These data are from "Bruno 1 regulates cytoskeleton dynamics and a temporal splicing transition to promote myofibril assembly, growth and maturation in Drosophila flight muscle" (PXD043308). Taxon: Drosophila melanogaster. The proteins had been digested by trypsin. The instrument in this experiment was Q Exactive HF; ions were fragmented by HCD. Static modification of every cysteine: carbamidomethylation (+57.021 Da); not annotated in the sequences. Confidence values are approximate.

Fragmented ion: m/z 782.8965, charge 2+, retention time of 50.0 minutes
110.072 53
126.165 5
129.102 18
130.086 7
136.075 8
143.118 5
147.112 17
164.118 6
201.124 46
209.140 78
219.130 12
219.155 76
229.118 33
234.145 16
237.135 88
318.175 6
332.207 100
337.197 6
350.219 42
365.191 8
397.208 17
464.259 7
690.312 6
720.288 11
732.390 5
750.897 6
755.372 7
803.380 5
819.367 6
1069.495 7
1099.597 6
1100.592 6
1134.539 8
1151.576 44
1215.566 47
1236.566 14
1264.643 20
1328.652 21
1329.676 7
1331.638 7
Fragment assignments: y1 = 147.11; y2 = 234.15; y3 = 397.21; y10 = 1215.57; y11 = 1328.65; b2 = 237.14; b3 = 350.22; b11 = 1331.64; y1-18 = 129.10; y1-17 = 130.09; y10-64 = 1151.58; b3-18 = 332.21; a2 = 209.14; precursor-64^2 = 750.90; EV-28 internal = 201.12; EV internal = 229.12; Imm-H = 110.07; Imm-Y = 136.08
Plausible peptides:
  HVIPAM(ox)FQEVYSK, almost certain, 99%
Molecular formula: C72H109N17O20S
Matched intensity: 73%
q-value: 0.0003
Order not shown by the fragments: H1-V2, P4-V10